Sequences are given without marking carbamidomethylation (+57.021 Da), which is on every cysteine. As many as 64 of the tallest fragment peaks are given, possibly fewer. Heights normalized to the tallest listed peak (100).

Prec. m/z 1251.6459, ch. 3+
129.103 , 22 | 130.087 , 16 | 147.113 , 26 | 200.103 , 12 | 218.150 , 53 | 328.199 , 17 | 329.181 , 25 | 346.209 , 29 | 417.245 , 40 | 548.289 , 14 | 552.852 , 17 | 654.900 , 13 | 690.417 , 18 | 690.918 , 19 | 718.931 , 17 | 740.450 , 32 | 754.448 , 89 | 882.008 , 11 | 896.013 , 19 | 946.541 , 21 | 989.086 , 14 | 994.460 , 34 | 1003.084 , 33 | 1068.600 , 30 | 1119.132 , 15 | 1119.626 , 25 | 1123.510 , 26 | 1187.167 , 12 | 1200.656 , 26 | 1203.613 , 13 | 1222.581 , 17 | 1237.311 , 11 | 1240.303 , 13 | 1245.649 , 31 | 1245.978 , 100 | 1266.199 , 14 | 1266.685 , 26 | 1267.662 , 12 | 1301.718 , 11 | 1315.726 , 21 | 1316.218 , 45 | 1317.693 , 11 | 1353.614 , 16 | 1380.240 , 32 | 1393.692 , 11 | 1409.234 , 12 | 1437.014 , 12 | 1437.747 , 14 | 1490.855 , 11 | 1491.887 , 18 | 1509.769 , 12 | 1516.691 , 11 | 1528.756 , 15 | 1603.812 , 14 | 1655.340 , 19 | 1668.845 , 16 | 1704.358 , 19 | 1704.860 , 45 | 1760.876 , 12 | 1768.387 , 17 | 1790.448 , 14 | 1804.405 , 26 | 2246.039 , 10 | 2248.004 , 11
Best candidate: QRLAGRVPLIGFAGAPWTLMTYMVEGGGSSTMAQAK (confidence 0.99)
Modified residues: none | Monoisotopic mass: 3751.9001 Da | Mass error: +4.2 ppm | Bonds covered: 19 of 35 | Protein: Uroporphyrinogen decarboxylase (UROD, P06132) | Organism: Homo sapiens | Observed mass: 3751.916 Da
Fragment ions:
147.113  y1
218.150  y2
346.209  y3
417.245  y4
548.289  y5
994.460  y11
1123.510  y12
1222.581  y13
1353.614  y14
1516.691  y15
2246.039  y21
552.852  b10++
654.900  b12++
690.417  b13++
718.931  b14++
754.448  b15++
896.013  b17++
946.541  b18++
1003.084  b19++
1068.600  b20++
1119.132  b21++
1200.656  b22++
1315.726  b24++
1380.240  b25++
1668.845  b32++
1704.358  b33++
1768.387  b34++
129.103  y1-H2O
130.087  y1-NH3
328.199  y3-H2O
329.181  y3-NH3
1804.405  y35-NH3++
1490.855  b15-NH3
1245.649  parent-H2O+++
1245.978  parent-NH3+++
200.103  int(AQ)
690.918  b13++ 13C
1119.626  b21++ 13C
1316.218  b24++ 13C
1704.860  b33++ 13C

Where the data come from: Sampled organism(s): Homo sapiens. The digesting enzyme was trypsin. The method of fragmentation was HCD.